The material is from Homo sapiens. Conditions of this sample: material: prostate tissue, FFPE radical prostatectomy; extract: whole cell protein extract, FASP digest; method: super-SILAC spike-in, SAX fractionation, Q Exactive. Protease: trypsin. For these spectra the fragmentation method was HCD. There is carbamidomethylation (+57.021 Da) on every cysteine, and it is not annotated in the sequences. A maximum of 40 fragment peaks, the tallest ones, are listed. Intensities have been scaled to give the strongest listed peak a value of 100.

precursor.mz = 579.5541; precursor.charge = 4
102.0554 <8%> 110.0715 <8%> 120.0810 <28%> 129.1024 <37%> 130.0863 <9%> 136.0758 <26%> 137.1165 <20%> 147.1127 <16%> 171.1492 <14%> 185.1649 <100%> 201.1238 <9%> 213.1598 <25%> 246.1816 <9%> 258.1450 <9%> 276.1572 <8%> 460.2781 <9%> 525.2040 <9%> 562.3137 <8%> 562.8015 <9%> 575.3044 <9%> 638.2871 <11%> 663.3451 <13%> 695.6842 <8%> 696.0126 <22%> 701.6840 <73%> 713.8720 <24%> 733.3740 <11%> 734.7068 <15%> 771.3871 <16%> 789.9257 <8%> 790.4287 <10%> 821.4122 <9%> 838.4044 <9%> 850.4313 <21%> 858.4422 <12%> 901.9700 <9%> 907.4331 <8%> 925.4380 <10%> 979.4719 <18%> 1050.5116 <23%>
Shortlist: {"LVN[Deamidated]GQSHISLSKAEFQDALEK": "good, 90%", "LVNGQ[Deamidated]SHISLSKAEFQDALEK": "speculative, 10%"}
Chemical formula: C101H163N27O35; Calculated monoisotopic mass: 2314.1805 Da; Share of listed intensity explained: 68%; Bonds covered: 13 of 20
Peak identities (top candidate): 147.1127 = y1; 276.1572 = y2; 460.2781 = y4; 575.3044 = y5; 979.4719 = y8; 1050.5116 = y9; 789.9257 = y14 2+; 858.4422 = y15 2+; 901.9700 = y16 2+; 663.3451 = y18 3+; 701.6840 = y19 3+; 734.7068 = y20 3+; 213.1598 = b2; 850.4313 = b8; 129.1024 = y1-H2O; 130.0863 = y1-NH3; 258.1450 = y2-H2O; 185.1649 = a2; 201.1238 = internal IS; 102.0554 = imm E; 110.0715 = imm H; 120.0810 = imm F; 790.4287 = y14 2+ 13C